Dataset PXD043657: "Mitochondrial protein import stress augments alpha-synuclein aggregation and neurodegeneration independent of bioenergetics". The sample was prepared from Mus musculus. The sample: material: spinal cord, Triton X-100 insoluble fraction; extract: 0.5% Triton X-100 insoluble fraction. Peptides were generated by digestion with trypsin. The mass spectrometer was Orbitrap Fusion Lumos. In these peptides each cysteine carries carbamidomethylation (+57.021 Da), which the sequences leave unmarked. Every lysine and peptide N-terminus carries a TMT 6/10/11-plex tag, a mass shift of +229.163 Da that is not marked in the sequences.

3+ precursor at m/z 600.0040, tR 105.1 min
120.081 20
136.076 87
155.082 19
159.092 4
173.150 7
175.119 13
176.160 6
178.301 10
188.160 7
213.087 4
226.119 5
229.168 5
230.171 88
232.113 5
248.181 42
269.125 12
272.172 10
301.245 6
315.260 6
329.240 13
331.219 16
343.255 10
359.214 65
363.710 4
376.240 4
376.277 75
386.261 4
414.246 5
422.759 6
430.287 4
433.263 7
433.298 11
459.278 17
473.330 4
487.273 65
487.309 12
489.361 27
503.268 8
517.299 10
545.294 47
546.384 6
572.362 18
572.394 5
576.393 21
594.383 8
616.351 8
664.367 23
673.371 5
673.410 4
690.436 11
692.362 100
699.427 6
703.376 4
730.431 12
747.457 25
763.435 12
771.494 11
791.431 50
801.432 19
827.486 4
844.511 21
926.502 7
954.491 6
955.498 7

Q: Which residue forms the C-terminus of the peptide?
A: Lysine (K).

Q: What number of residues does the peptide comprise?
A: The peptide is 11 residues long.

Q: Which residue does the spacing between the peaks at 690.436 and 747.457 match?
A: Observed difference: 57.021. Matching residue: glycine (G). Residue mass: 57.021.

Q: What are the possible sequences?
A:
1. EWFVYPGNSLK	very strong

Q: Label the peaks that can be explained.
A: 120.081 (immonium F) | 136.076 (immonium Y) | 155.082 (PG internal) | 159.092 (immonium W) | 230.171 (intact tag) | 269.125 (PGN internal) | 331.219 (a(1)) | 359.214 (b(1)) | 376.277 (y(1)) | 414.246 (y(6)-NH3++) | 422.759 (y(6)++) | 489.361 (y(2)) | 517.299 (a(2)) | 545.294 (b(2)) | 576.393 (y(3)) | 664.367 (a(3)) | 673.410 (y(4)-NH3) | 690.436 (y(4)) | 692.362 (b(3)) | 730.431 (y(5)-NH3) | 747.457 (y(5)) | 763.435 (a(4)) | 791.431 (b(4)) | 827.486 (y(6)-NH3) | 844.511 (y(6)) | 926.502 (a(5)) | 954.491 (b(5))